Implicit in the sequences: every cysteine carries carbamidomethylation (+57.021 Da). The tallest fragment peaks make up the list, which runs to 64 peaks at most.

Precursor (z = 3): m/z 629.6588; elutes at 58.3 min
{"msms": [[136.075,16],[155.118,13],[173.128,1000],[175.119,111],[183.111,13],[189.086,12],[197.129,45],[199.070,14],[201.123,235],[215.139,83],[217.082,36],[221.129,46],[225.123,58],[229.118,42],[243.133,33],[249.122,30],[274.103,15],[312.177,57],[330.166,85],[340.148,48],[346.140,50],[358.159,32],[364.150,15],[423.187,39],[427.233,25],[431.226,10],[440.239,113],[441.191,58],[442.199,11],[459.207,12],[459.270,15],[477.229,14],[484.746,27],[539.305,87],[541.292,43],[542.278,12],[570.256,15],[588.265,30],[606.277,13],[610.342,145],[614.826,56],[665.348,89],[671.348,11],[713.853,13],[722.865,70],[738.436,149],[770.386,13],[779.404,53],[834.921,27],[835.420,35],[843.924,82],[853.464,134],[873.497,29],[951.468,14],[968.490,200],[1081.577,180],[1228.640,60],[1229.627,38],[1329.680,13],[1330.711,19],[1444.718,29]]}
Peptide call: TVELDTFLDDKAVQHR
Confidence: 0.99
Modified residues: none | Molecular formula: C82H131N23O28 | Error: +0.6 ppm | Matched intensity: 90% | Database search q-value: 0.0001 | Residues whose order the peaks leave open: T1-V2
Fragment annotation: 173.128: a2 | 175.119: y1 | 183.111: b2-H2O | 189.086: int(DT-CO) | 199.070: int(DT-H2O) | 201.123: b2 | 215.139: int(EL-CO) | 217.082: int(DT) | 221.129: int(TF-CO) | 225.123: int(EL-H2O) | 229.118: int(VE) | 243.133: int(EL) | 249.122: int(TF) | 312.177: y2 | 330.166: b3 | 340.148: int(ELD-H2O) | 346.140: int(DTF-H2O) | 358.159: int(ELD) | 364.150: int(DTF) | 427.233: y7^2 | 440.239: y3 | 459.207: int(ELDT) | 484.746: y8^2 | 539.305: y4 | 541.292: y9^2 | 610.342: y5 | 614.826: y10^2 | 665.348: y11^2 | 713.853: y12-H2O^2 | 722.865: y12^2 | 738.436: y6 | 779.404: y13^2 | 834.921: y14-H2O^2 | 835.420: y14-NH3^2 | 843.924: y14^2 | 853.464: y7 | 951.468: y8-NH3 | 968.490: y8 | 1081.577: y9 | 1228.640: y10 | 1329.680: y11 | 1444.718: y12

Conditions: Material from Dreissena polymorpha was analysed. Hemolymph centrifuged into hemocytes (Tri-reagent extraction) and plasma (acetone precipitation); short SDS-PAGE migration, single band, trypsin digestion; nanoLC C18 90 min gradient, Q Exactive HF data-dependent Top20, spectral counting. The enzyme used for digestion was trypsin. Measured on Q Exactive HF.